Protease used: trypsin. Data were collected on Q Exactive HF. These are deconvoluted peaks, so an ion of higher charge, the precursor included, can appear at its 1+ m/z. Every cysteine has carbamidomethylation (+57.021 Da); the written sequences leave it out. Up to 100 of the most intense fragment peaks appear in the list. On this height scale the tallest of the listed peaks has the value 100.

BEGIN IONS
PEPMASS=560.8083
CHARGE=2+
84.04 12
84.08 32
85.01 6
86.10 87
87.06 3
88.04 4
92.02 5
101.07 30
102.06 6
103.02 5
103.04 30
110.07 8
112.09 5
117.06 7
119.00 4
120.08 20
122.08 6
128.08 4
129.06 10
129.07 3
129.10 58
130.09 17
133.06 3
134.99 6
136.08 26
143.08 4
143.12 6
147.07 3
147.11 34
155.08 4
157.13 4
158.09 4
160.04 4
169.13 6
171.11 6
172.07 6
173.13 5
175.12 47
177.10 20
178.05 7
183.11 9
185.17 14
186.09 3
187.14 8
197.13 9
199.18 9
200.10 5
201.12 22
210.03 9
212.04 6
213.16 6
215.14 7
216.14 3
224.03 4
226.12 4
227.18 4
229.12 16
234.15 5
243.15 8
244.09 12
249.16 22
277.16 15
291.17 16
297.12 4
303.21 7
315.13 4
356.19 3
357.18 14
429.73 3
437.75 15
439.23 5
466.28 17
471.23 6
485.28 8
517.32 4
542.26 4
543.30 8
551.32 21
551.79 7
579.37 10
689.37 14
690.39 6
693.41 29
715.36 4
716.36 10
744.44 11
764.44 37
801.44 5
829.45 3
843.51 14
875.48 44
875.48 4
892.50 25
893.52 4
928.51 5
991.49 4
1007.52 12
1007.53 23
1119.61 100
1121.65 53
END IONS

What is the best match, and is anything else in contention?
LDQANLYKR
Match confidence: confident

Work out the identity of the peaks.
175.12	y1
303.21	y2
466.28	y3
579.37	y4
693.41	y5
764.44	y6
892.50	y7
1007.52	y8
229.12	b2
357.18	b3
542.26	b5
158.09	y1-NH3
875.48	y7-NH3
201.12	a2
84.04	imm Q-NH3
84.08	imm K-NH3
86.10	imm L/I
87.06	imm N
88.04	imm D
101.07	imm Q
112.09	imm R-NH3
136.08	imm Y